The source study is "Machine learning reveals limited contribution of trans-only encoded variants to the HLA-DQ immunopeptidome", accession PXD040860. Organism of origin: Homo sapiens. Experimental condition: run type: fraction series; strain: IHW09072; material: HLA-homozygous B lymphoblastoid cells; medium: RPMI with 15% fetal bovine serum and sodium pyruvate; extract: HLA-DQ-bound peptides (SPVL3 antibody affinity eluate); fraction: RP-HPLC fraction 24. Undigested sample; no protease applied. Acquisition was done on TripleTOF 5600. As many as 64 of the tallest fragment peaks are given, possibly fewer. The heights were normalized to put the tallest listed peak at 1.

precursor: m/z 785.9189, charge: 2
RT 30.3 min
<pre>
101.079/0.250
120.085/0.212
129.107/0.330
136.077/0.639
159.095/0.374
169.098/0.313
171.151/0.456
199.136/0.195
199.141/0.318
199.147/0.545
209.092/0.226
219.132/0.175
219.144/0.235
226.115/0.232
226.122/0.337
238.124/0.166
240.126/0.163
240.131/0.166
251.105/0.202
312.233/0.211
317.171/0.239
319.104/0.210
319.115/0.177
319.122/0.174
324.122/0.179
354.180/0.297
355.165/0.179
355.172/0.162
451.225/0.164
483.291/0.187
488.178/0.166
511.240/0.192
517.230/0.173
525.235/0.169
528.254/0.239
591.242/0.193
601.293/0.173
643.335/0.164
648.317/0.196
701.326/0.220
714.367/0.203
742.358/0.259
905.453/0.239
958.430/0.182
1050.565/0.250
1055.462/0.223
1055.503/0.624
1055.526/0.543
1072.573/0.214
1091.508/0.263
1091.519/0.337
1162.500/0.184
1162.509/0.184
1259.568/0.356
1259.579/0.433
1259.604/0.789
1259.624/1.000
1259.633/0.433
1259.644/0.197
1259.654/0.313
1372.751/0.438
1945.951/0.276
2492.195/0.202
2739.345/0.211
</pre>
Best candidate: VVLPAWYTLHGEVS
Confidence: 99%
Runners-up: n/a
Modifications: none; Chemical formula: C75H111N17O20; Calculated mass: 1569.8191 Da; Explained intensity: 26%; From protein: Endothelial cell-selective adhesion molecule (ESAM, Q96AP7); Location: 48-61; Protein's organism: Homo sapiens; Precursor neutral mass: 1569.823 Da
Fragment assignments:
imm Y: 136.077
imm W: 159.095
a2: 171.151
b2: 199.147
b3: 312.233
y5: 528.254
y7: 742.358
y8: 905.453
y9: 1091.519
y10: 1162.509
y11: 1259.604
y12: 1372.751